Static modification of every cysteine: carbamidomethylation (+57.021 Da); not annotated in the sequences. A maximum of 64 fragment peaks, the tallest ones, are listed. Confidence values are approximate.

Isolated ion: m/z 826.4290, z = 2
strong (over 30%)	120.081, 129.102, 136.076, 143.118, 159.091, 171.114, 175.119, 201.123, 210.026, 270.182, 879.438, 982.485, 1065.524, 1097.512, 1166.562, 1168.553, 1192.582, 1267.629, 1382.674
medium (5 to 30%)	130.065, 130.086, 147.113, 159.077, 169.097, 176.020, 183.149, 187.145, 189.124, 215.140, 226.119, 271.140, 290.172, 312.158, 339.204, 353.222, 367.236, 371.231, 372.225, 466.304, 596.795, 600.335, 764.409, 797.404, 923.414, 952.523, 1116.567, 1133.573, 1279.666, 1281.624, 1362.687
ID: AVVTLADGQSIDVATGL plus a sodium ion in place of a proton (+21.982 Da), site not determined
ID confidence: 0.90
Ions assigned: 189.124 (y2+); 290.172 (y3+); 797.404 (y8+); 982.485 (y10+); 1097.512 (y11+); 1168.553 (y12+); 1281.624 (y13+); 1382.674 (y14+); 171.114 (b2+); 270.182 (b3+); 371.231 (b4+); 1192.582 (b12+); 1362.687 (b14+); 353.222 (b4-H2O+); 466.304 (b5-H2O+); 143.118 (a2+)

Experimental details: The peptides come from proteins digested with trypsin. Acquisition instrument: Q Exactive.